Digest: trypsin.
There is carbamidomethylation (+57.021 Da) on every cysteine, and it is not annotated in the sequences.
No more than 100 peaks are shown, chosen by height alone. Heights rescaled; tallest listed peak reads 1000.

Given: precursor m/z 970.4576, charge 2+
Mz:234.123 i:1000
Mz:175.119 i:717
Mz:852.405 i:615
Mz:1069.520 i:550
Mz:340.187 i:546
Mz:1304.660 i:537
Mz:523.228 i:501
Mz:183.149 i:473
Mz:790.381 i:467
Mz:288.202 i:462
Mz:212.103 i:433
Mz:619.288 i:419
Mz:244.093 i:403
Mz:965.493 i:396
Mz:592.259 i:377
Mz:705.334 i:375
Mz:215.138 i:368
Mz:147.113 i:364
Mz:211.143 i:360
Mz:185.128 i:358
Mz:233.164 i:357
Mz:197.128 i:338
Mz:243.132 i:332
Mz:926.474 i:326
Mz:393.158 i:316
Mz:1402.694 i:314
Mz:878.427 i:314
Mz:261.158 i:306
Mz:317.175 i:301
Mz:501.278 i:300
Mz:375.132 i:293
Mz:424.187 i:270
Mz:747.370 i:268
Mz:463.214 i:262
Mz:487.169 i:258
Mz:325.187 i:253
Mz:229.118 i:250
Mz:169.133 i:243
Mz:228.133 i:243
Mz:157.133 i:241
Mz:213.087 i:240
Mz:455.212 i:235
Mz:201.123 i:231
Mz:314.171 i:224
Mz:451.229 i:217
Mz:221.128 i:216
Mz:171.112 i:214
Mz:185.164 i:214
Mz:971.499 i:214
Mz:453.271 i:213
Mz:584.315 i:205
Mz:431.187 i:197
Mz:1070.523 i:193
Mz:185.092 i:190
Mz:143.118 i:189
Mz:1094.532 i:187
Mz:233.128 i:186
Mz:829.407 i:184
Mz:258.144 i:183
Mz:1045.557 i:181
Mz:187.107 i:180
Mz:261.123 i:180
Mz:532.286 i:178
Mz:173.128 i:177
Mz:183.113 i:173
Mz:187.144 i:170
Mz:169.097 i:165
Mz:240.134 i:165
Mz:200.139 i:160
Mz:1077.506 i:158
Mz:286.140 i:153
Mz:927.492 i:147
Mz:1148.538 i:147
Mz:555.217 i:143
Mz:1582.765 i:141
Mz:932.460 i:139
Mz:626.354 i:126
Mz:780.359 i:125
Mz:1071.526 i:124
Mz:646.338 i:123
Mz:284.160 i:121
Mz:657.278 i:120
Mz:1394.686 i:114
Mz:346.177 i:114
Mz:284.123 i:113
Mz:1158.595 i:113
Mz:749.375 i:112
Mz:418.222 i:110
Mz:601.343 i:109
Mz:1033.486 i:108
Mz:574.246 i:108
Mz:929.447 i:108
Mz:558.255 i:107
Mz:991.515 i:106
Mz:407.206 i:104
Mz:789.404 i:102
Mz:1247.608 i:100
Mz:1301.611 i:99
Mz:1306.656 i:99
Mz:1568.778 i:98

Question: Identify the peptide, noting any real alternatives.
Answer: NFMQDPLEIFIENDSK
Estimated confidence: 0.99

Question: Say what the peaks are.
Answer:
147.113	y1
463.214	y4
592.259	y5
705.334	y6
852.405	y7
965.493	y8
1094.532	y9
1304.660	y11
393.158	b3
574.246	y5-H2O
1077.506	y9-NH3
234.123	a2
340.187	int(PLE)
375.132	int(MQD)
453.271	int(PLEI)
455.212	int(DPLE)

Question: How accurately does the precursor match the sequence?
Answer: The calculated m/z is 970.4589, so the error is -1.4 ppm.

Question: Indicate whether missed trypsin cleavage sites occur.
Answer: No.